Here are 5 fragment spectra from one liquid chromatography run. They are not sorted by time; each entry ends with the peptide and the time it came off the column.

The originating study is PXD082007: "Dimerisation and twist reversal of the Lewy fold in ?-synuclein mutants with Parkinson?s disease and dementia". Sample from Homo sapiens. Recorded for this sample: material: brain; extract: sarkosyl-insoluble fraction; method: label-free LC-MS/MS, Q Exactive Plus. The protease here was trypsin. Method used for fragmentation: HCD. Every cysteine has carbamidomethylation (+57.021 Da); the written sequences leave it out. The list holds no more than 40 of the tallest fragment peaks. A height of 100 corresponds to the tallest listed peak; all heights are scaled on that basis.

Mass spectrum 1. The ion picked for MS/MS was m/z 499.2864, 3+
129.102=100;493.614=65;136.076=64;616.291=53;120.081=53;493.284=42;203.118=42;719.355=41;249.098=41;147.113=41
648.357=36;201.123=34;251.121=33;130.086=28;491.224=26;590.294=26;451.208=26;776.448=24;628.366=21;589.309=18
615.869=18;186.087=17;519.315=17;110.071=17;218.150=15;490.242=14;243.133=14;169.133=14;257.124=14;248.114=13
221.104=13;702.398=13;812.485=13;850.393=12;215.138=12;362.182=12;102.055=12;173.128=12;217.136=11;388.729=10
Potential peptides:
1. QHIEVLKESLTAK	firm
Marked peaks:
147.11	y1
218.15	y2
519.32	y5
648.36	y6
776.45	y7
388.73	y7^2
615.87	y11^2
129.10	y1-18
130.09	y1-17
201.12	y2-17
248.11	b2-18
249.10	b2-17
362.18	b3-17
490.24	b4-18
491.22	b4-17
589.31	b5-18
590.29	b5-17
702.40	b6-18
493.28	prec-18^3
493.61	prec-17^3
215.14	int(LT)
243.13	int(IE)
102.06	imm(E)
110.07	imm(H)
Eluted at 66.8 min

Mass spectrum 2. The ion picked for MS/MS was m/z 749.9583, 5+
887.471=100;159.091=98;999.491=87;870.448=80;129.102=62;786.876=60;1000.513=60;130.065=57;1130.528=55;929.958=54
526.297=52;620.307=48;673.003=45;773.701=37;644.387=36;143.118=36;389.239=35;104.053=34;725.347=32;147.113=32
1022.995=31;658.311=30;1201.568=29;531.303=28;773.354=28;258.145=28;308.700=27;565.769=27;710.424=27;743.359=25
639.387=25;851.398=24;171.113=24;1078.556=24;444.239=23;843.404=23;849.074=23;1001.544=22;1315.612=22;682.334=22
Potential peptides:
1. GGRIFLQDIKKPDCDDWESGLNAMECALHLEK	firm
Marked peaks:
147.11	y1
389.24	y3
526.30	y4
639.39	y5
710.42	y6
870.45	y7
999.49	y8
1130.53	y9
565.77	y9^2
1201.57	y10
1315.61	y11
658.31	y11^2
743.36	y13^2
786.88	y14^2
851.40	y15^2
531.30	b5
644.39	b6
887.47	b8
444.24	b8^2
929.96	b16^2
620.31	b16^3
1023.00	b17^2
682.33	b17^3
725.35	b18^3
849.07	b22^3
129.10	y1-18
258.15	y2-18
143.12	int(GL-28)
171.11	int(GL)
104.05	imm(M)
159.09	imm(W)
Eluted at 147.3 min

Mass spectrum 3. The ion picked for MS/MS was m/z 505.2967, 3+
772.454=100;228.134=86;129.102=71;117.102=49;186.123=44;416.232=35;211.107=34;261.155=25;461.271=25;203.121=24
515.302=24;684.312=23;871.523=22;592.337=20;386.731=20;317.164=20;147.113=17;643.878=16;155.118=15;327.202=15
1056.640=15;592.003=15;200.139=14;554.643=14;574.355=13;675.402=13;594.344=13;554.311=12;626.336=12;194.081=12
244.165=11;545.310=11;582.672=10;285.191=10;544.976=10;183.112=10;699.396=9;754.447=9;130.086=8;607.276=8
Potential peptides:
1. VQVMGKVPTISINK	firm
Marked peaks:
147.11	y1
261.16	y2
461.27	y4
574.36	y5
675.40	y6
772.45	y7
386.73	y7^2
871.52	y8
1056.64	y10
594.34	y11^2
643.88	y12^2
228.13	b2
327.20	b3
129.10	y1-18
130.09	y1-17
754.45	y7-18
699.40	y13-17^2
211.11	b2-17
626.34	b6-17
200.14	a2
186.12	int(GK)
285.19	int(GKV)
317.16	int(MGK)
416.23	int(VMGK)
Eluted at 109.7 min

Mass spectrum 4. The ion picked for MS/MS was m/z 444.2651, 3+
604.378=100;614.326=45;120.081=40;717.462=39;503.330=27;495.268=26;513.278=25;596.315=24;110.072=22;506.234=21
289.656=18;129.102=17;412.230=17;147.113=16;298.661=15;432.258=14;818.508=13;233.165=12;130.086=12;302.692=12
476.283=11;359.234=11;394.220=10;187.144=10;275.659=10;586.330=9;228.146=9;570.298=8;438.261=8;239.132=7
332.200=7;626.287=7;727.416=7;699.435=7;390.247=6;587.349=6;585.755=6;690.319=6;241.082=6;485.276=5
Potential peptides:
1. RAPSTTLTLRSK	firm
Marked peaks:
147.11	y1
390.25	y3
503.33	y4
604.38	y5
302.69	y5^2
717.46	y6
359.23	y6^2
818.51	y7
228.15	b2
412.23	b4
513.28	b5
614.33	b6
727.42	b7
129.10	y1-18
130.09	y1-17
587.35	y5-17
394.22	b4-18
495.27	b5-18
596.32	b6-18
298.66	b6-18^2
586.33	a6
438.26	prec-18^3
Eluted at 28.9 min

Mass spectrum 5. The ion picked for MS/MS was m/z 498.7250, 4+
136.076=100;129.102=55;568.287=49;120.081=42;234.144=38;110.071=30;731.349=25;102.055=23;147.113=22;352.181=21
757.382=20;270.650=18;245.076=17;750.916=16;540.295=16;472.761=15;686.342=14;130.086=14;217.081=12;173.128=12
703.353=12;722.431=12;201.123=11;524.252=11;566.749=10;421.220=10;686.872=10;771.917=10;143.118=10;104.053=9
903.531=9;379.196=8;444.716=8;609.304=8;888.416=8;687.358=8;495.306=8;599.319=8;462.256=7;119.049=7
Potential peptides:
1. YRTFYEDEMASHLDSK	firm
Marked peaks:
147.11	y1
234.14	y2
462.26	y4
599.32	y5
686.34	y6
757.38	y7
379.20	y7^2
888.42	y8
444.72	y8^2
566.75	y10^2
421.22	b3
568.29	b4
731.35	b5
129.10	y1-18
130.09	y1-17
540.30	a4
703.35	a5
217.08	int(ED-28)
245.08	int(ED)
102.06	imm(E)
104.05	imm(M)
110.07	imm(H)
120.08	imm(F)
136.08	imm(Y)
Eluted at 96.3 min